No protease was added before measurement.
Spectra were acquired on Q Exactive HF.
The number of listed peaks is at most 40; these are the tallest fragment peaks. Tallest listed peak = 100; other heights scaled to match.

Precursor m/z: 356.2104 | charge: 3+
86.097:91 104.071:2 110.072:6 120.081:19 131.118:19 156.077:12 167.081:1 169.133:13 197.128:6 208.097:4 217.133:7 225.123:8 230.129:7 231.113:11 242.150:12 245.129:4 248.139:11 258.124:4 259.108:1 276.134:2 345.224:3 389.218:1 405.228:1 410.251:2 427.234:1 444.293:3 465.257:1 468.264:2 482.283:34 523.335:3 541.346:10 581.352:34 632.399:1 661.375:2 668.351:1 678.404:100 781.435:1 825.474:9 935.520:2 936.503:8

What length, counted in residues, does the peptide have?
Residues: 9.

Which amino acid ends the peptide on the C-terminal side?
H, that is, histidine.

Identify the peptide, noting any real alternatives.
#1 LQFPVGRIH: 99%

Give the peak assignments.
imm L/I = 86.097 | imm H = 110.072 | imm F = 120.081 | y1 = 156.077 | int. PV-CO = 169.133 | int. PV = 197.128 | int. FP-CO = 217.133 | b2-NH3 = 225.123 | b2 = 242.150 | int. FP = 245.129 | int. QF-CO = 248.139 | int. QF = 276.134 | b3 = 389.218 | int. PVGR = 410.251 | y4-NH3 = 465.257 | b4-H2O = 468.264 | y4 = 482.283 | int. PVGRI = 523.335 | y5 = 581.352 | y6-NH3 = 661.375 | y6 = 678.404 | b7-NH3 = 781.435 | y7 = 825.474 | y8-NH3 = 936.503